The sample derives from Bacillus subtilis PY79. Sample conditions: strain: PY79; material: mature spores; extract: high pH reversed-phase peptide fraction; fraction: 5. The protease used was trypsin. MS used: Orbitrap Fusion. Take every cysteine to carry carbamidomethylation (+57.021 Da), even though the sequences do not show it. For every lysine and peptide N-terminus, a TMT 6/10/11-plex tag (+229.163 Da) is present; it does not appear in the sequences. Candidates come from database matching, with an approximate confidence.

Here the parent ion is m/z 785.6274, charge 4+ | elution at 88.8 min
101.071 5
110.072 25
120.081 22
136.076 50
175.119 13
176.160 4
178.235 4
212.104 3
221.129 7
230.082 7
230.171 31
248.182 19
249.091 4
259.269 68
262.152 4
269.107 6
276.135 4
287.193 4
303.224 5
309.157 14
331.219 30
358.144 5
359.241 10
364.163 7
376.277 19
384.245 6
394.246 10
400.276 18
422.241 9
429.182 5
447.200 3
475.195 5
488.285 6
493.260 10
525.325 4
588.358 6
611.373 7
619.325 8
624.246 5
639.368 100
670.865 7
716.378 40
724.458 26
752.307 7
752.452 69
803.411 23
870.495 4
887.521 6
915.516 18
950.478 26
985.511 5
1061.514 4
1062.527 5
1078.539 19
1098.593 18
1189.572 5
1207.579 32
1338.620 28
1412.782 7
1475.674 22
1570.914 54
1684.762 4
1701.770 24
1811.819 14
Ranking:
1) TPPNLYM[Oxidation]TFQPEHMEQFSPMEALR (0.99)
PTMs: oxidation on M7
Chemical formula: C137[13C]4H212N33[15N]O41S3
Calculated mass: 3138.4816 Da
Intensity explained: 73%
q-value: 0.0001
Protein match: Protein CotJA (cotJA, Q45536)
Position in protein: 33-56
Fragment annotation: 101.071 (Q immonium), 110.072 (H immonium), 120.081 (F immonium), 136.076 (Y immonium), 175.119 (y1), 212.104 (internal PN), 230.171 (cleaved tag), 249.091 (internal M[Oxidation]T), 269.107 (internal HM), 276.135 (internal FQ), 303.224 (a1), 309.157 (internal PPN), 331.219 (b1), 358.144 (internal PME), 359.241 (y3), 364.163 (internal PEH), 400.276 (a2), 422.241 (internal PPNL), 429.182 (internal PMEA), 488.285 (y4), 525.325 (b3), 611.373 (a4), 619.325 (y5), 624.246 (internal PEHME), 639.368 (b4), 716.378 (y6), 724.458 (a5), 752.307 (internal PEHMEQ), 752.452 (b5), 803.411 (y7), 887.521 (a6), 915.516 (b6), 950.478 (y8), 1061.514 (y9-NH3), 1078.539 (y9), 1189.572 (y10-H2O), 1207.579 (y10), 1338.620 (y11), 1475.674 (y12), 1684.762 (y14-NH3), 1701.770 (y14), 1811.819 (y15-H2O)